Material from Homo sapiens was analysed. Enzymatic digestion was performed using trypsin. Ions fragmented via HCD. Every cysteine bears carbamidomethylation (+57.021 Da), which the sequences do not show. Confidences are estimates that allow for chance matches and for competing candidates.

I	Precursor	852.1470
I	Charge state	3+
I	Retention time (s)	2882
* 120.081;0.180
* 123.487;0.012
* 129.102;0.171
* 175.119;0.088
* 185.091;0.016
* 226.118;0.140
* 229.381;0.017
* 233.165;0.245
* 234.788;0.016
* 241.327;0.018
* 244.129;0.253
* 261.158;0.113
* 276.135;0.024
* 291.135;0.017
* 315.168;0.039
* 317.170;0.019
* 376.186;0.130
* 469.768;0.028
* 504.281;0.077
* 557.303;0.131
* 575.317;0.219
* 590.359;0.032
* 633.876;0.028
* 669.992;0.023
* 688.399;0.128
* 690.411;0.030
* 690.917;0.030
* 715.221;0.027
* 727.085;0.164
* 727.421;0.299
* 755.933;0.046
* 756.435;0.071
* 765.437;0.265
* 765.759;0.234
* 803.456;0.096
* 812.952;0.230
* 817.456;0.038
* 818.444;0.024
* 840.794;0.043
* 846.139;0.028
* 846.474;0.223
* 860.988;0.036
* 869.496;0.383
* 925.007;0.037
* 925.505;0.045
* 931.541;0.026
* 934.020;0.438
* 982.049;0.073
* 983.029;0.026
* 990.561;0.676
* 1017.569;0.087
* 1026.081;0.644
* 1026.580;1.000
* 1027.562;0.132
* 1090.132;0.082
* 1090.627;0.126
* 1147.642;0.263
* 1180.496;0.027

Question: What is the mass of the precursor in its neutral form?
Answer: 2553.419 Da, calculated as (m/z − 1.00728) × 3.

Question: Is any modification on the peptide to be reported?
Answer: No, there is none to report.

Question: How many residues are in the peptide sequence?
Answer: 23 residues long.

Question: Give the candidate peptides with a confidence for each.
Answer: FLDKALELNMLSLKGHRSVGGIR [99%]

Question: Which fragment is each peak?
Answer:
120.081,F immonium
175.119,y1
233.165,a2
244.129,b4-NH3 2+
261.158,b2
315.168,internal DKA
376.186,b3
469.768,y9 2+
504.281,b4
557.303,b5-H2O
575.317,b5
590.359,y11 2+
633.876,y12 2+
688.399,b6
690.411,y13 2+
690.917,y13 2+ isotope
727.085,y20 3+
727.421,y7-NH3
755.933,y14 2+
756.435,y14 2+ isotope
812.952,y15 2+
846.139,precursor-H2O 3+
846.474,precursor-NH3 3+
860.988,y16-NH3 2+
869.496,y16 2+
925.007,y17-H2O 2+
925.505,y17-NH3 2+
934.020,y17 2+
982.049,y18-NH3 2+
990.561,y18 2+
1017.569,y19-NH3 2+
1026.081,y19 2+
1026.580,y19 2+ isotope
1027.562,b18 2+
1090.132,y20 2+
1090.627,y20 2+ isotope
1147.642,y21 2+